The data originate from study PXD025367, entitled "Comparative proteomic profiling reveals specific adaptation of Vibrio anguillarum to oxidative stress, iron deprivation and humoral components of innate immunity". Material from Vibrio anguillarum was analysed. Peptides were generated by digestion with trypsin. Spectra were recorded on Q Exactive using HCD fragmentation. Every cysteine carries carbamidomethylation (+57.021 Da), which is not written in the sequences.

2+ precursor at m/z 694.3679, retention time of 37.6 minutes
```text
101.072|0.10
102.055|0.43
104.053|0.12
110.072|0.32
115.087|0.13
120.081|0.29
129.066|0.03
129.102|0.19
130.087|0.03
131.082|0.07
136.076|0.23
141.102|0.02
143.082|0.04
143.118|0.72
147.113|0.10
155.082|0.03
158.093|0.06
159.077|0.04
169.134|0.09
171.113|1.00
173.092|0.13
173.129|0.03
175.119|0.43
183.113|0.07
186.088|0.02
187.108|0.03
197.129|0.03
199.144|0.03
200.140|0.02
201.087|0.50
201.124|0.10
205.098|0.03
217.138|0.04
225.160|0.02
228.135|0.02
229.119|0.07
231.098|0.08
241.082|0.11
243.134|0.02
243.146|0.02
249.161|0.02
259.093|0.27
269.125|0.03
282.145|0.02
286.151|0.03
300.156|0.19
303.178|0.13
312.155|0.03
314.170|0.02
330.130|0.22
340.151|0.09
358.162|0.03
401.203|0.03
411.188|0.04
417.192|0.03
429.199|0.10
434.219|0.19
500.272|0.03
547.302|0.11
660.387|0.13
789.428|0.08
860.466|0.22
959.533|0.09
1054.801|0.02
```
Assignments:
| m/z | ion |
|---|---|
| 175.119 | y1+ +R |
| 303.178 | y2+ +Q |
| 434.219 | y3+ +M |
| 547.302 | y4+ +L |
| 660.387 | y5+ +L |
| 789.428 | y6+ +E |
| 860.466 | y7+ +A |
| 959.533 | y8+ +V |
| 171.113 | b2+ +VA |
| 300.156 | b3+ +E |
| 429.199 | b4+ +E |
| 158.093 | y1-NH3+ |
| 286.151 | y2-NH3+ |
| 417.192 | y3-NH3+ |
| 282.145 | b3-H2O+ |
| 411.188 | b4-H2O+ |
| 143.118 | a2+ |
| 401.203 | a4+ |
| 173.092 | internal AE-CO |
| 201.087 | internal AE |
| 201.124 | internal EV-CO |
| 229.119 | internal EV |
| 231.098 | internal EE-CO |
| 241.082 | internal EE-H2O |
| 243.134 | internal EL |
| 259.093 | internal EE |
| 314.170 | internal AEL |
| 330.130 | internal AEE |
| 340.151 | internal EEV-H2O |
| 358.162 | internal EEV |
| 101.072 | Q immonium |
| 102.055 | E immonium |
| 104.053 | M immonium |
First choice: VAEEVAELLMQR (0.80) or VAEEVAELIMQR (0.20)
These differ only by I and L, which have the same mass.
Measured neutral mass: 1386.721 Da